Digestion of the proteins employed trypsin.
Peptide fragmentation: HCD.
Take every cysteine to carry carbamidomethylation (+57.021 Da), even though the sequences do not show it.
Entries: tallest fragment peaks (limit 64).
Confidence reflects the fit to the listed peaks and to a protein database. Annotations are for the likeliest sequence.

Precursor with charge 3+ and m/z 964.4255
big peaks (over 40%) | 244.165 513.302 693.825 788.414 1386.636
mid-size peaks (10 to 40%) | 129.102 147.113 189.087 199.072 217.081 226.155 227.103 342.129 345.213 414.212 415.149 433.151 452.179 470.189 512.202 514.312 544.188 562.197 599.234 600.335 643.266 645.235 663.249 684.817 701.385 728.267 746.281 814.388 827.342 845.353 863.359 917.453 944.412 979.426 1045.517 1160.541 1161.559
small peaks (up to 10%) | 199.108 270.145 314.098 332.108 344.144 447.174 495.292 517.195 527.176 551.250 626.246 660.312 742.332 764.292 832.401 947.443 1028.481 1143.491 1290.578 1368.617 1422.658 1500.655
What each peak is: y1 at 147.113, y2 at 244.165, y3 at 345.213, y5 at 513.302, y6 at 600.335, y7 at 701.385, y8 at 788.414, y9 at 917.453, y10 at 1045.517, y11 at 1160.541, y13 at 1386.636, y13++ at 693.825, b2 at 217.081, b3 at 332.108, b4 at 433.151, b5 at 562.197, b6 at 663.249, b7 at 764.292, b8 at 863.359, y1-H2O at 129.102, y2-H2O at 226.155, y5-H2O at 495.292, y10-NH3 at 1028.481, y13-H2O at 1368.617, y13-H2O++ at 684.817, y14-NH3++ at 742.332, b2-H2O at 199.072, b3-H2O at 314.098, b4-H2O at 415.149, b5-H2O at 544.188, b6-H2O at 645.235, b7-H2O at 746.281, b8-H2O at 845.353, b9-H2O at 944.412, a2 at 189.087, int. TP at 199.108, int. PE at 227.103, int. PAT at 270.145, int. PED at 342.129, int. VED at 344.144, int. TDTE at 447.174, int. PEDQ at 470.189, int. PEDQE at 599.234
Sequence: DTDTETTVVEDANNPEDQESTSPATPK
Match confidence: 99%
Not ruled out: -
PTMs: none | Error: +2.5 ppm | Explained intensity: 78% | Bonds covered: 18 of 26